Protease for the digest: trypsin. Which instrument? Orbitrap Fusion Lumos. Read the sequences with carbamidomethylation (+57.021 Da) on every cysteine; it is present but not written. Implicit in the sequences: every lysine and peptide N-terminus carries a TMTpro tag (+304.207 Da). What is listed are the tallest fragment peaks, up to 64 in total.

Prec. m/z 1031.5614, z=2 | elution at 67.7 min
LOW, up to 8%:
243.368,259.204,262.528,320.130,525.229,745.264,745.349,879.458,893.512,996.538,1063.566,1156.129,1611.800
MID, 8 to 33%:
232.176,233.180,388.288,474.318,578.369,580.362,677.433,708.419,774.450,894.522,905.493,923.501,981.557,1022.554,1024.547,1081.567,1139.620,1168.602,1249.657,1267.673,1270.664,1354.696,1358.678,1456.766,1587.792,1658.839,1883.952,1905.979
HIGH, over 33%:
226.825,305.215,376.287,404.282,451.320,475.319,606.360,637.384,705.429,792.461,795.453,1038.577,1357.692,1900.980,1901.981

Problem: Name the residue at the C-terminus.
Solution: Lysine (K).

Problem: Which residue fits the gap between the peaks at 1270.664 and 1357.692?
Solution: gap=87.028; residue=serine (S); residue mass=87.032

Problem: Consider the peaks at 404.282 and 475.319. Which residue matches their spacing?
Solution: Taking the difference yields 71.037, in agreement with alanine (A), residue mass 71.037.

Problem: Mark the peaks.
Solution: 451.32 y1 +K, 580.36 y2 +E, 637.38 y3 +G, 708.42 y4 +A, 795.45 y5 +S, 894.52 y6 +V, 981.56 y7 +S, 1038.58 y8 +G, 1139.62 y9 +T, 1270.66 y10 +M, 1357.69 y11 +S, 1456.77 y12 +V, 1587.79 y13 +M, 1658.84 y14 +A, 404.28 b1 +V, 475.32 b2 +A, 606.36 b3 +M, 705.43 b4 +V, 792.46 b5 +S, 923.50 b6 +M, 1024.55 b7 +T, 1081.57 b8 +G, 1168.60 b9 +S, 1267.67 b10 +V, 1354.70 b11 +S, 1611.80 b14 +AGE, 774.45 b5-H2O, 905.49 b6-H2O, 1063.57 b8-H2O, 1249.66 b10-H2O, 376.29 a1, 578.37 a3, 677.43 a4, 1022.55 precursor-H2O++, 320.13 internal-SMT, 305.22 whole tag

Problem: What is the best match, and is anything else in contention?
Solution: VAMVSMTGSVSAGEK (confidence 0.99)

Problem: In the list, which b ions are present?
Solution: b1, b2, b3, b4, b5, b6, b7, b8, b9, b10, b11 and b14.

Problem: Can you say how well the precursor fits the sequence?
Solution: Since the calculated m/z is 1031.5620, the error works out to -0.6 ppm.